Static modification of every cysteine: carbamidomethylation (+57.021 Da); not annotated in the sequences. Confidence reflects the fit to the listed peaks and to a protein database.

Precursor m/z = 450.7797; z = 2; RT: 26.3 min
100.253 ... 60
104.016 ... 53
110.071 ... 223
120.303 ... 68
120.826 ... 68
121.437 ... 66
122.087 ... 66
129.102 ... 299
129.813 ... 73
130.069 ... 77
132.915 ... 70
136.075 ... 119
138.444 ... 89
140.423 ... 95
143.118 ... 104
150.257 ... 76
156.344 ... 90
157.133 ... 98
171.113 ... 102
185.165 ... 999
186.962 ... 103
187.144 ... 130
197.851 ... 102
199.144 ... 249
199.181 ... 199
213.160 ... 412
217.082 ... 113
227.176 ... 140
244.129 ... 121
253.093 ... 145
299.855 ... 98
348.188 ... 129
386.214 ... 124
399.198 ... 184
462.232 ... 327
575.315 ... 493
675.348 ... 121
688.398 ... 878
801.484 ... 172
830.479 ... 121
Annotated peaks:
| m/z | ion |
|---|---|
| 348.188 | y3 +SNK |
| 462.232 | y4 +N |
| 575.315 | y5 +L |
| 688.398 | y6 +L |
| 801.484 | y7 +L |
| 213.160 | b2 +VL |
| 129.102 | y1-H2O |
| 244.129 | y2-NH3 |
| 185.165 | a2 |
| 199.181 | int. LL-CO |
| 227.176 | int. LL |
Proposed peptide: VLLLNSNK
Assignment confidence: 99%
Runners-up: -
Modified residues: none
Formula: C40H73N11O12
Theoretical neutral mass: 899.5440 Da
Mass error: +0.9 ppm
Share of listed intensity explained: 57%
From protein: Leucine-rich repeat protein (Fjoh_1865, A5FIS4)
Location: 139-146
Measured neutral mass: 899.545 Da

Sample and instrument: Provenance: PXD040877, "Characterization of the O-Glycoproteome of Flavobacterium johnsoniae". In terms of species, the sample is from Flavobacterium johnsoniae UW101. Conditions of this sample: strain: UW101; extract: SDS-PAGE gel bands, trypsin digest. Protease used: trypsin. Mass spectrometer used: Orbitrap Fusion Lumos.